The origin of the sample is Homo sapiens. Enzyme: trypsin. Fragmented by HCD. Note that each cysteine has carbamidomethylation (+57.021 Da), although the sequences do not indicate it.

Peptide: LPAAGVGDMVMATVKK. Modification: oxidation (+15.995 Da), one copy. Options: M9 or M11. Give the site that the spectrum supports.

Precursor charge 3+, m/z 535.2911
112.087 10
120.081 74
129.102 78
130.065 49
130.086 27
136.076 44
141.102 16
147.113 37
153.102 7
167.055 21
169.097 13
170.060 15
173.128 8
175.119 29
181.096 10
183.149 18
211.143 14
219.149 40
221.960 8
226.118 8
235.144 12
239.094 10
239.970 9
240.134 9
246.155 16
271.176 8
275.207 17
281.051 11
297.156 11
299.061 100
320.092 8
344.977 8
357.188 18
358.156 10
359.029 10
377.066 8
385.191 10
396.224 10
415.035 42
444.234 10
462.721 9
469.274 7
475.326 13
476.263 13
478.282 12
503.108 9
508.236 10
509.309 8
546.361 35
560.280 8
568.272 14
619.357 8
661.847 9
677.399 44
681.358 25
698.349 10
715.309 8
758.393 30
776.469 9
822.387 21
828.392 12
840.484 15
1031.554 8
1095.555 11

The location is M9: LPAAGVGDM[Oxidation]VMATVKK. What is seen for y(6) at 677.399, y(7) at 776.469 and b(9) at 828.392 fits M9 and does not fit M11.

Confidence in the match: high, 99%
Fragment ions: y(1)-H2O (129.102) | y(1)-NH3 (130.086) | y(1) (147.113) | a(2) (183.149) | b(2) (211.143) | internal-PAA (240.134) | y(2) (275.207) | internal-PAAG (297.156) | internal-GDM[Oxidation] (320.092) | internal-PAAGV (396.224) | y(4) (475.326) | b(6) (509.309) | y(5) (546.361) | y(13) 2+ (661.847) | y(6) (677.399) | b(8) (681.358) | y(7) (776.469) | b(9) (828.392) | y(10)-CH4SO (1031.554) | y(10) (1095.555)